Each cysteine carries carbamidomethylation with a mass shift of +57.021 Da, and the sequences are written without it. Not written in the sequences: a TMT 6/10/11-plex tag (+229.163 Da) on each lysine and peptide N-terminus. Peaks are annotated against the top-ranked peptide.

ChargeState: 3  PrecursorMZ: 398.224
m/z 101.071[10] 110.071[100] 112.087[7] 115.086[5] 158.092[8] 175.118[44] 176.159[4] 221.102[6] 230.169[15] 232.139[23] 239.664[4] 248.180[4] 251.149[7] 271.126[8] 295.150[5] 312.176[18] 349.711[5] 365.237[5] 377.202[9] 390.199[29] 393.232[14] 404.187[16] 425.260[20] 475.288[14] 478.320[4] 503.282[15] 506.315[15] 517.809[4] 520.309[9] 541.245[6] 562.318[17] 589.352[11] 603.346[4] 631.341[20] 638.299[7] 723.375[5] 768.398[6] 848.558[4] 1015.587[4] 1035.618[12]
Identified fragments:
101.071	Imm-Q
110.071	Imm-H
112.087	Imm-R-NH3
158.092	y1-NH3
175.118	y1
230.169	intact tag
251.149	internal HL
295.150	y2-NH3
312.176	y2
390.199	b1
425.260	y3
475.288	a2
503.282	b2
562.318	y4
603.346	a3
631.341	b3
768.398	b4
Candidate sequences:
1) CIQHLHR | 0.99
Modified residues: only the fixed ones | Chemical formula: C48[13C]4H86N17[15N]O12S | Calculated mass: 1191.6498 Da | Matched intensity: 65% | Bonds covered: 6 of 6 | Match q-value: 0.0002 | Source protein: SAFB-like transcription modulator (NEMVEDRAFT_v1g244062, A7SAZ9) | Location: 401-407 | Precursor neutral mass: 1191.650 Da | Order not fixed by the main ion series: none

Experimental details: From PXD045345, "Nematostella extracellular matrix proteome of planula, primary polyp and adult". Species: Nematostella vectensis. Conditions of this sample: material: decellularized mesoglea (extracellular matrix). Peptides were generated by digestion with trypsin. MS instrument: Q Exactive.